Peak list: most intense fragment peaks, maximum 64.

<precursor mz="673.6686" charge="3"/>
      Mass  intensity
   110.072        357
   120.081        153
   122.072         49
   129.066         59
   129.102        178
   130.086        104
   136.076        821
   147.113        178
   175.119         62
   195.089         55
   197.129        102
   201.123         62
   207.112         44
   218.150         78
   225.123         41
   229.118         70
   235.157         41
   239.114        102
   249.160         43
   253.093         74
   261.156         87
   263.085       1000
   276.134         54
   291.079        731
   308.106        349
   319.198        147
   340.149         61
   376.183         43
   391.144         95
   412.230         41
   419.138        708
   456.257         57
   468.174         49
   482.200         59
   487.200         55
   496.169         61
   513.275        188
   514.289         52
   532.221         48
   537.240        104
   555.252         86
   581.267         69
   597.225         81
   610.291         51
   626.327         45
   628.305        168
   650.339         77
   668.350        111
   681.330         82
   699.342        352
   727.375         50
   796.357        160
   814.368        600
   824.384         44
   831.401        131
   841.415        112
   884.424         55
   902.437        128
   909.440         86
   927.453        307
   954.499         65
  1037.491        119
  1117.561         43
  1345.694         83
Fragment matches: 147.113 [y1+], 261.156 [y2+], 376.183 [y3+], 626.327 [y5+], 727.375 [y6+], 841.415 [y7+], 954.499 [y8+], 1117.561 [y9+], 239.114 [b2+], 555.252 [b5+], 831.401 [b7+], 902.437 [b8+], 129.102 [y1-H2O+], 130.086 [y1-NH3+], 824.384 [y7-NH3+], 537.240 [b5-H2O+], 814.368 [b7-NH3+], 884.424 [b8-H2O+], 110.072 [H immonium], 136.076 [Y immonium]
Proposed sequence: HTTQSLYAYLNTLHDNK
Chance of being right: 99%
Modified residues: none; Chemical formula: C89H135N25O29; Precursor mass error: -0.9 ppm; Intensity explained: 34%; Cleavages seen: 11 of 16; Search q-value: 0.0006; Precursor neutral mass: 2017.984 Da; Order not fixed by the main ion series: H1-T2, T3-S5, L6-Y7, L13-H14

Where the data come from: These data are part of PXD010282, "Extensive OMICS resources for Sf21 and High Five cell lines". Species listed for the study: Spodoptera frugiperda and Trichoplusia ni. Sample details: strain: Sf21; material: cells; extract: tryptic peptides, high pH reversed-phase prefractionated; method: MaxQuant Andromeda peak list, HCD FTMS. The enzyme used for digestion was trypsin. The peak lists were processed by MaxQuant, which moves fragments of known charge to their 1+ m/z.